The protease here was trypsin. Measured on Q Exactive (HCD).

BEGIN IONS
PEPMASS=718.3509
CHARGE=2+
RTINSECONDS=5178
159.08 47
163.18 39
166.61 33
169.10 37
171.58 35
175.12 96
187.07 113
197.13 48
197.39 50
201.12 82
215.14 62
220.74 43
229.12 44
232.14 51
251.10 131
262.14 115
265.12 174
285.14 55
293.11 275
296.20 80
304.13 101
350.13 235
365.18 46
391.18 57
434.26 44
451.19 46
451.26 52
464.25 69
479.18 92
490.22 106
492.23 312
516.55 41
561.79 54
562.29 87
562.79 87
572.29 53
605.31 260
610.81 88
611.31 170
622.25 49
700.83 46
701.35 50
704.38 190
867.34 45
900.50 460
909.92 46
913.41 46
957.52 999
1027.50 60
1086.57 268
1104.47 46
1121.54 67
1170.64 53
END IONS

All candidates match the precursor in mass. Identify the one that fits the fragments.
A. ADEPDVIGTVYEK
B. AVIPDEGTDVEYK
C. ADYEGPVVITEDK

Final answer: C, ADYEGPVVITEDK. Count the b and y ions that match: 1 for A, 0 for B and 11 for C.

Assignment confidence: confident, 99%
Peak labels: 159.08 a2; 187.07 b2; 197.13 PV internal; 215.14 IT internal; 262.14 y2; 265.12 YE-CO internal; 293.11 YE internal; 296.20 PVV internal; 350.13 b3; 391.18 y3; 479.18 b4; 492.23 y4; 605.31 y5; 704.38 y6; 900.50 y8; 957.52 y9; 1027.50 b10-H2O; 1086.57 y10